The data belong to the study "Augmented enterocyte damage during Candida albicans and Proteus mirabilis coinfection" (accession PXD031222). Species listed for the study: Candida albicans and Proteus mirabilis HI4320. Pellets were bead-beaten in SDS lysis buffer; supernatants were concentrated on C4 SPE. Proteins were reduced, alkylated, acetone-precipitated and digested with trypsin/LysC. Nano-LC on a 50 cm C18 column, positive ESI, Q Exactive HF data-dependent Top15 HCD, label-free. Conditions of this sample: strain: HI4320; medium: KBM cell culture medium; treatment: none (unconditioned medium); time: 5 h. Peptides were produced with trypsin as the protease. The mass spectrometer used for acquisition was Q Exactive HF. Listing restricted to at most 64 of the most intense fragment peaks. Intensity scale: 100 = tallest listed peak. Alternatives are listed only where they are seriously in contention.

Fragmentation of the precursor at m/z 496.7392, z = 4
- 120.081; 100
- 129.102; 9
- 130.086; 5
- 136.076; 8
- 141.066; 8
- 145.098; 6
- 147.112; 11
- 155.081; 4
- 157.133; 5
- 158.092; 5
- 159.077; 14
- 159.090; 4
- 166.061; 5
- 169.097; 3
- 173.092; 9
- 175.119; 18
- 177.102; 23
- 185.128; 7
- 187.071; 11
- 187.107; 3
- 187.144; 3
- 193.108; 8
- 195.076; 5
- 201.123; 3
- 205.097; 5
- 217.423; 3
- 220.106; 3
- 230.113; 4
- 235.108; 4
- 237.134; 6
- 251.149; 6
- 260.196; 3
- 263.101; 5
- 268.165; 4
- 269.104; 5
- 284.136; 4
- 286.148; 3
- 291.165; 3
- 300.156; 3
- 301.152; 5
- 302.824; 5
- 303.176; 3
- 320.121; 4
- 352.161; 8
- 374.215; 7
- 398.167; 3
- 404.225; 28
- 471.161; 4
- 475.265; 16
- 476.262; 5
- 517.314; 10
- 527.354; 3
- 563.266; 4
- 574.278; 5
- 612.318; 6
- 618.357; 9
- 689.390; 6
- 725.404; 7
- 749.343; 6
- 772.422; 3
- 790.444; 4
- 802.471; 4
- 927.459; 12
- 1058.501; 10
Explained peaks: 120.081 F immonium | 158.092 y1-NH3 | 175.119 y1 | 286.148 y2-NH3 | 300.156 int(DAI) | 301.152 int(TAQ) | 303.176 y2 | 320.121 int(GFD) | 352.161 int(DVH) | 374.215 y3 | 471.161 int(HMSD) | 475.265 y4 | 612.318 y5 | 725.404 y6 | 927.459 y8 | 1058.501 y9
First choice: AGFDAIDVHMSDLHTAQR, high
Modifications: none; Elemental formula: C84H130N26O28S; Error: +0.4 ppm; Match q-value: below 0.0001; Protein's organism: Proteus mirabilis